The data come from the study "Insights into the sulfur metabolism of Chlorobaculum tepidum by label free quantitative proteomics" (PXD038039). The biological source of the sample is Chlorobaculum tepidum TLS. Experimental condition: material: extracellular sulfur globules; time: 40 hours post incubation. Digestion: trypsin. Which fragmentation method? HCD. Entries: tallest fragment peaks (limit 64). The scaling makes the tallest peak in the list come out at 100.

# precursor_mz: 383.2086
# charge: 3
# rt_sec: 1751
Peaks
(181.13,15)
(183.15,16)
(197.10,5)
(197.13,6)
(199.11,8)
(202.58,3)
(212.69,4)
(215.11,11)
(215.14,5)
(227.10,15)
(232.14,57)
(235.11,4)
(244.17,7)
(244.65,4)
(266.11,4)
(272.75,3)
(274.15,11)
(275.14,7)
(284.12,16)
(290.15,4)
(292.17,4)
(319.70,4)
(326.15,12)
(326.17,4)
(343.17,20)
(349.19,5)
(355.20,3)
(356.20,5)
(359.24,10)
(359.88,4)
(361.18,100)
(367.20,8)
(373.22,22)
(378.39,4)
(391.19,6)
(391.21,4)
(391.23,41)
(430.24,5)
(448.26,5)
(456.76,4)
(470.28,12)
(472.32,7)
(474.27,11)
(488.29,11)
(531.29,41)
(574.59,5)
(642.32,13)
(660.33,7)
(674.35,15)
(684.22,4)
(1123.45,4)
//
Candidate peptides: {"KYVPEGIEGR": "99%"}
Formula: C51H82N14O16; Theoretical neutral mass: 1146.6033 Da; Precursor mass error: +0.6 ppm; Share of listed intensity explained: 72%; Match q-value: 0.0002; Observed mass: 1146.604 Da; Order not fixed by the main ion series: K1-Y2, G9-R10
Identified fragments: 197.13 internal-VP | 199.11 internal-PE-28 | 215.11 y2-17 | 227.10 internal-PE | 232.14 y2 | 244.65 b4^2+ | 266.11 internal-PEG-18 | 274.15 b2-18 | 275.14 b2-17 | 284.12 internal-PEG | 292.17 b2 | 343.17 y3-18 | 361.18 y3 | 373.22 b3-18 | 391.23 b3 | 470.28 b4-18 | 474.27 y4 | 488.29 b4 | 531.29 y5 | 642.32 y6-18 | 660.33 y6 | 674.35 b6